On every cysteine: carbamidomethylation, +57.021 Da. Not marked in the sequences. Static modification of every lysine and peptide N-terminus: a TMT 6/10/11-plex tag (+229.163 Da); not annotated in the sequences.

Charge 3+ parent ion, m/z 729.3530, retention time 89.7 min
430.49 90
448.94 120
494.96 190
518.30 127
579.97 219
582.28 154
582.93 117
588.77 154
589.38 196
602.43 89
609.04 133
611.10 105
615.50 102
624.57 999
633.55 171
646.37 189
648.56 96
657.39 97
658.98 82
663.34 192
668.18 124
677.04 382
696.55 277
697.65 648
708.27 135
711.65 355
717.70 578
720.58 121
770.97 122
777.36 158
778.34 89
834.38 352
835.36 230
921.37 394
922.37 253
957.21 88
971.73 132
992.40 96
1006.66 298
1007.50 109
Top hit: SATLSSTESTASGMQDEVR 0.90
Mass error: +0.0 ppm | Bonds covered: 8 of 18 | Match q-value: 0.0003 | Protein match: A-kinase anchor protein 12 (Akap12, Q9WTQ5) | Taxon: Mus musculus | Measured neutral mass: 2185.037 Da
Annotation: b11-18^2+ = 624.57; y8 = 921.37; b12^2+ = 677.04; y7 = 834.38; b18^2+ or b8 = 1006.66; b13-18^2+ = 696.55; y8 isotope = 922.37; y7 isotope = 835.36; y5 = 646.37; b11^2+ = 633.55; y6 = 777.36; y4 = 518.30; b14^2+ = 770.97; y9 = 992.40; y6 isotope = 778.34; b4 = 602.43; b17^2+ = 957.21

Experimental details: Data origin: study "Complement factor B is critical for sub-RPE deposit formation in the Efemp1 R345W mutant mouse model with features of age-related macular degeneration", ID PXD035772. The sample was taken from Mus musculus. Protein digestion was performed with trypsin. The spectra come from Orbitrap Fusion Lumos, and fragmentation was by CID. Fragments were measured at unit resolution, so match them within 0.5 m/z.